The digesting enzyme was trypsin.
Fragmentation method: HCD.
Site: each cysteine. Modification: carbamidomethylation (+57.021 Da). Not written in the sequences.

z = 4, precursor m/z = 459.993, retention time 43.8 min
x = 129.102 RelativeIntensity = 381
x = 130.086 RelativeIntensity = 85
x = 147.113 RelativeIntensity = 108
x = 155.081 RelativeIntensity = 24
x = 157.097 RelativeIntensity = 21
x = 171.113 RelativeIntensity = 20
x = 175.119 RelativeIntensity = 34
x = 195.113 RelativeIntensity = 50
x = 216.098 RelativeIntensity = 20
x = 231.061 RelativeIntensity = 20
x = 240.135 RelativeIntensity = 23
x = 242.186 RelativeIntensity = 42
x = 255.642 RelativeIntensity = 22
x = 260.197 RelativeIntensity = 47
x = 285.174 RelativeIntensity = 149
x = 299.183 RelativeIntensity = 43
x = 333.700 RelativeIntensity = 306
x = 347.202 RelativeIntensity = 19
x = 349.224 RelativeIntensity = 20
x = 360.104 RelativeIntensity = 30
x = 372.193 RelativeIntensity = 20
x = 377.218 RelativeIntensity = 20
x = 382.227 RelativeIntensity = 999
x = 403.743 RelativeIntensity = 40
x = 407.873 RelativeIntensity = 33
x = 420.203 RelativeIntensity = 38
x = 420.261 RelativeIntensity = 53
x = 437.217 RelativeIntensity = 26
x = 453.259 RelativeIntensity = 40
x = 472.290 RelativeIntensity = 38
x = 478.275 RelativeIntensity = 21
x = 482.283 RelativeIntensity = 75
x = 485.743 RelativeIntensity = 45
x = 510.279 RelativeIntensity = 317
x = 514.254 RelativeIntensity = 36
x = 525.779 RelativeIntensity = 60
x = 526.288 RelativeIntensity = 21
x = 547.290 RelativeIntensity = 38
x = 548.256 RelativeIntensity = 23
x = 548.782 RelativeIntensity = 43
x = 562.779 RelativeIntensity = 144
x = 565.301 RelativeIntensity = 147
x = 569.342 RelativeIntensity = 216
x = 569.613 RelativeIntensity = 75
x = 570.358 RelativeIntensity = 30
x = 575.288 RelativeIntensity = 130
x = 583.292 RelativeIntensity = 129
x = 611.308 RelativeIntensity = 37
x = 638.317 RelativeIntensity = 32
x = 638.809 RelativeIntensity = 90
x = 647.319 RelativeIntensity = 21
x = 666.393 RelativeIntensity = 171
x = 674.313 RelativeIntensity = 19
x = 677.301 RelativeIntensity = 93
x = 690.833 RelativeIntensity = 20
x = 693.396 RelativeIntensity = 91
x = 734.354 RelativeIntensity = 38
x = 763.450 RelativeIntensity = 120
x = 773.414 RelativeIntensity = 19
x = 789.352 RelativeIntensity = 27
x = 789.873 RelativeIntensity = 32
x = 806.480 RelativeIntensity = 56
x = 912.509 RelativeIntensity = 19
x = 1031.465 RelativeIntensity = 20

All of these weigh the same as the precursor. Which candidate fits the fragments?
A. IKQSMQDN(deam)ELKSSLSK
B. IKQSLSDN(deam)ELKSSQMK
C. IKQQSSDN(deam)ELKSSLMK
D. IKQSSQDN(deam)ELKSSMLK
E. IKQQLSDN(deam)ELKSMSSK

Answer: D

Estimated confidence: firm
Matched peaks:
- y1, 147.113
- y2, 260.197
- y5, 565.301
- y6, 693.396
- y6²⁺, 347.202
- y7, 806.480
- y7²⁺, 403.743
- y9²⁺, 525.779
- y10²⁺, 583.292
- y11²⁺, 647.319
- y12²⁺, 690.833
- y13²⁺, 734.354
- y15³⁺, 575.288
- b2, 242.186
- b9, 1031.465
- y1-H2O, 129.102
- y1-NH3, 130.086
- y5-H2O, 547.290
- y11-H2O²⁺, 638.317
- y11-NH3²⁺, 638.809
- y14-NH3²⁺, 789.873
- DN(deam)E internal, 360.104